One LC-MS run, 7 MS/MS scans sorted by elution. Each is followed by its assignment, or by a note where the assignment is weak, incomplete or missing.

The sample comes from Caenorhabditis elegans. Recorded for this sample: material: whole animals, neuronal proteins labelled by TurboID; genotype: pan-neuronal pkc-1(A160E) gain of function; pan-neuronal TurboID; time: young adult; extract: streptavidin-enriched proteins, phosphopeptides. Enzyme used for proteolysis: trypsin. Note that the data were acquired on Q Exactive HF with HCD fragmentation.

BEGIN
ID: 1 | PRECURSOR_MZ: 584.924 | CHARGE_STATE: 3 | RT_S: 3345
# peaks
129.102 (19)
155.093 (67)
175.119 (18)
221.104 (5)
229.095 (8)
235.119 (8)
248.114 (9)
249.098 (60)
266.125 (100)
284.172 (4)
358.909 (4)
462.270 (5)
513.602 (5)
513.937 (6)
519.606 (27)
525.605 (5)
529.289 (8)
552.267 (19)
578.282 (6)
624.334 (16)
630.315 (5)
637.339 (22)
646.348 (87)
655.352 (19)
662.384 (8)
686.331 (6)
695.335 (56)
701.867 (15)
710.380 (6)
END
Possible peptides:
  HQPHS(ph)RTS(ph)TVSTVR, tentative
  HQPHS(ph)RT(ph)STVSTVR, speculative
  HQPHSRT(ph)S(ph)TVSTVR, speculative
The site of the modification is ambiguous.
Fragment ions (top candidate):
- 175.12: y(1)
- 462.27: y(4)
- 662.38: y(6)
- 266.13: b(2)
- 578.28: y(10)-H3PO4++
- 695.34: y(12)-H3PO4++
- 248.11: b(2)-H2O
- 249.10: b(2)-NH3
- 552.27: precursor-H3PO4+++
- 235.12: int(PH)

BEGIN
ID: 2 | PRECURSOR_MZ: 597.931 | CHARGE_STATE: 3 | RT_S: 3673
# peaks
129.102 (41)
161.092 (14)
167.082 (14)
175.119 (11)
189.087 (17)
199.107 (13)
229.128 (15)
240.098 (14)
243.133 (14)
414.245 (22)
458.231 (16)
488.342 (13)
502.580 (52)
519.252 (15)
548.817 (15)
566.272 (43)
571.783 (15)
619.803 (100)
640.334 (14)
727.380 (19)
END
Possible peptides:
  TSS(ph)PTPPEKEEDAAPR, tentative
  TSSPT(ph)PPEKEEDAAPR, speculative
The site of the modification is ambiguous.
Protein: 5'-3' exoribonuclease 1 (xrn-1, Q9BHK7)
Fragment ions (top candidate):
- 175.12: y(1)
- 414.25: y(4)
- 458.23: y(8)++
- 619.80: y(11)++
- 189.09: b(2)
- 161.09: a(2)

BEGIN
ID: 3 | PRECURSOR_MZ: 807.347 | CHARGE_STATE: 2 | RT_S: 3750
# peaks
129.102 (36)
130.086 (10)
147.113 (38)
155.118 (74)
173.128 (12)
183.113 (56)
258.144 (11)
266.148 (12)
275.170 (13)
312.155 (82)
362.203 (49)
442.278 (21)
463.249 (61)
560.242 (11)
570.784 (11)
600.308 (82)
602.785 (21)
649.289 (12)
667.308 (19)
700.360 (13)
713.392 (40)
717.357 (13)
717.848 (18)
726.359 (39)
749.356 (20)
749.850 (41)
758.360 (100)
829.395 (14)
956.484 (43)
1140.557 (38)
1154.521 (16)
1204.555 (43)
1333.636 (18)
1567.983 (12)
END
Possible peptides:
  S(ph)IETM(ox)NEIHTSQK, firm
Theoretical neutral mass: 1612.6804 Da | Backbone bonds with an ion: 9 of 12 | Protein: AIP3 domain-containing protein (C14F11.4, B3WFT8)
Fragment ions:
- 147.11: y(1)
- 275.17: y(2)
- 362.20: y(3)
- 463.25: y(4)
- 600.31: y(5)
- 713.39: y(6)
- 956.48: y(8)
- 1204.56: y(10)
- 602.79: y(10)++
- 667.31: y(11)++
- 129.10: y(1)-H2O
- 130.09: y(1)-NH3
- 258.14: y(2)-NH3
- 1140.56: y(10)-CH4SO
- 570.78: y(10)-CH4SO++
- 183.11: b(2)-H3PO4
- 312.16: b(3)-H3PO4
- 560.24: b(5)-H3PO4
- 1154.52: b(10)-H3PO4
- 758.36: precursor-H3PO4++

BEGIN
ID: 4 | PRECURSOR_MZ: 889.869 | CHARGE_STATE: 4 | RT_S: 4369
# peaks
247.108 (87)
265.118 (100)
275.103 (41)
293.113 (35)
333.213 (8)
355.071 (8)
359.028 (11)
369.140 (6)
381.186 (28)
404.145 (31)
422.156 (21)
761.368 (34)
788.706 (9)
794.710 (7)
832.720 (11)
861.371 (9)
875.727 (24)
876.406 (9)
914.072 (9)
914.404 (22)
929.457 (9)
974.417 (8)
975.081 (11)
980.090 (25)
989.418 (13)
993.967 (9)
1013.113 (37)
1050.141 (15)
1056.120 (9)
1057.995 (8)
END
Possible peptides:
  EYEVSEDEDEHQQSQVQRDES(ph)PAPSEDSVK, tentative
  EYEVS(ph)EDEDEHQQSQVQRDESPAPSEDSVK, speculative
  EYEVSEDEDEHQQS(ph)QVQRDESPAPSEDSVK, speculative
The site of the modification is ambiguous.
Fragment ions (top candidate):
- 333.21: y(3)
- 761.37: y(7)
- 381.19: y(7)++
- 929.46: y(9)
- 293.11: b(2)
- 422.16: b(3)
- 275.10: b(2)-H2O
- 404.15: b(3)-H2O
- 265.12: a(2)

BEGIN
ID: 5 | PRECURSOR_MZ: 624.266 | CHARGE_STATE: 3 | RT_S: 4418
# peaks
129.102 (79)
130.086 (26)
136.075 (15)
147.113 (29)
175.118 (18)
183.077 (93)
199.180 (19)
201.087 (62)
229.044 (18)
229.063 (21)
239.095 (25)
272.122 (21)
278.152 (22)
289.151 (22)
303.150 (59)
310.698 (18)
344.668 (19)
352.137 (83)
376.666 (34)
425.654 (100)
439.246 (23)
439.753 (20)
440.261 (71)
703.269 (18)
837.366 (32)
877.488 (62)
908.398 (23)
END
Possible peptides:
  RGS(ph)HGQM(ox)IATEAEEMK, good
Theoretical neutral mass: 1869.7750 Da | Backbone bonds with an ion: 6 of 15
Fragment ions:
- 147.11: y(1)
- 278.15: y(2)
- 837.37: y(7)
- 908.40: y(8)
- 703.27: b(6)
- 352.14: b(6)++
- 425.65: b(7)++
- 129.10: y(1)-H2O
- 130.09: y(1)-NH3
- 303.15: b(6)-H3PO4++
- 376.67: b(7)-H3PO4++
- 183.08: int(EA-H2O)
- 201.09: int(EA)

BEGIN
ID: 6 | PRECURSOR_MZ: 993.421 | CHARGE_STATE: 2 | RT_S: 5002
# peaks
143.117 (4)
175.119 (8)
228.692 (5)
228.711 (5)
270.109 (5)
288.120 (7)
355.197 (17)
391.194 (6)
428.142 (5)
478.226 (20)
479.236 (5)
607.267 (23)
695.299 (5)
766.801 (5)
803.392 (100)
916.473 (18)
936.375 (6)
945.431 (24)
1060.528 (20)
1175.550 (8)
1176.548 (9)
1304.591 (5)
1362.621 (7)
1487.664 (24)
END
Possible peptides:
  ETGIGS(ph)GEDGSLPVESSER, firm
Theoretical neutral mass: 1984.8263 Da | Backbone bonds with an ion: 10 of 18 | Protein: Receptor-type tyrosine-protein phosphatase-like ida-1 (ida-1, G5EGJ5)
Fragment ions:
- 175.12: y(1)
- 391.19: y(3)
- 478.23: y(4)
- 607.27: y(5)
- 803.39: y(7)
- 916.47: y(8)
- 1060.53: y(10)
- 1175.55: y(11)
- 1304.59: y(12)
- 288.12: b(3)
- 1487.66: y(15)-H3PO4
- 270.11: b(3)-H2O
- 355.20: int(GSLP)
- 1176.55: y(11) M+1

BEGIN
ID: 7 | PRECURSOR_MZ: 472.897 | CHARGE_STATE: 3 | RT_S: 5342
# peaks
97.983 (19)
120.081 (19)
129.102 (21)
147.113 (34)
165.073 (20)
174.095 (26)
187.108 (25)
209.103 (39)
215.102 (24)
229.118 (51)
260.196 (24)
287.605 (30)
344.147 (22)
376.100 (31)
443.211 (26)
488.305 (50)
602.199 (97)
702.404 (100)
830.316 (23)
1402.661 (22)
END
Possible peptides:
  AHS(ph)PEIDVEVIK, firm
Theoretical neutral mass: 1415.6698 Da | Backbone bonds with an ion: 8 of 11 | Protein: MATH domain-containing protein (CELE_F30F8.5, A5JYV7)
Fragment ions:
- 147.11: y(1)
- 260.20: y(2)
- 488.31: y(4)
- 702.40: y(6)
- 209.10: b(2)
- 376.10: b(3)
- 602.20: b(5)
- 830.32: b(7)
- 129.10: y(1)-H2O
- 187.11: int(DV-CO)
- 215.10: int(DV)
- 229.12: int(ID)
- 344.15: int(DVE)
- 443.21: int(DVEV)